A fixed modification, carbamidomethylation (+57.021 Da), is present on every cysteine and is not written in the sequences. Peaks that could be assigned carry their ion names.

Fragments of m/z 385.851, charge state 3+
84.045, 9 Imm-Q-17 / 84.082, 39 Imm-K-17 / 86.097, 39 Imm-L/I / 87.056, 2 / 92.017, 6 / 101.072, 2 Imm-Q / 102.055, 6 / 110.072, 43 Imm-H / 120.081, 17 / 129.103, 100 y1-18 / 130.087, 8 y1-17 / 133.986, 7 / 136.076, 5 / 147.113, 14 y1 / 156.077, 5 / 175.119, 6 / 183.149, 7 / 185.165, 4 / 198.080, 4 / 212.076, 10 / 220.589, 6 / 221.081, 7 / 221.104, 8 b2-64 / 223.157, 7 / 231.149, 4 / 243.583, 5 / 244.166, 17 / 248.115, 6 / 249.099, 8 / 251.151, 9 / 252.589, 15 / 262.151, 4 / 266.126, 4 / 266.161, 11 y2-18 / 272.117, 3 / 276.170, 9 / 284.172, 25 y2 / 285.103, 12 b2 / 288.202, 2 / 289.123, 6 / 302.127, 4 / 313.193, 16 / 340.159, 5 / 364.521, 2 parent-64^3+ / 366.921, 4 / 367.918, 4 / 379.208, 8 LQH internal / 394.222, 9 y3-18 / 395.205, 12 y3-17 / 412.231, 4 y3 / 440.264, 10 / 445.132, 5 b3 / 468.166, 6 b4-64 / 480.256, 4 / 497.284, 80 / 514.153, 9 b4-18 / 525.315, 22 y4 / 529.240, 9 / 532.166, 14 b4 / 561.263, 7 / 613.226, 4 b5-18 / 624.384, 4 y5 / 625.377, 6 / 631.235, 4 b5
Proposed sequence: HM(ox)CSVLQHK (confidence 99%)
Mods: oxidation on M2
Matched intensity: 55%
Bonds covered: 7 of 8
Species: Homo sapiens

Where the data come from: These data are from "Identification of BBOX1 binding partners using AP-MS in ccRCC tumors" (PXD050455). The sample is from Homo sapiens. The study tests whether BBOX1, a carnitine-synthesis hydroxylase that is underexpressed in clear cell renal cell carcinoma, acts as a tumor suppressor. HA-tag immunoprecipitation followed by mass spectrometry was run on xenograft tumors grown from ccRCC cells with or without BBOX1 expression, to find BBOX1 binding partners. The sample: material: cell-derived xenograft tumor; extract: HA-agarose immunoprecipitate, tryptic digest. The proteins were cleaved with trypsin. Peptides were fragmented with HCD and the spectra were recorded on Q Exactive HF.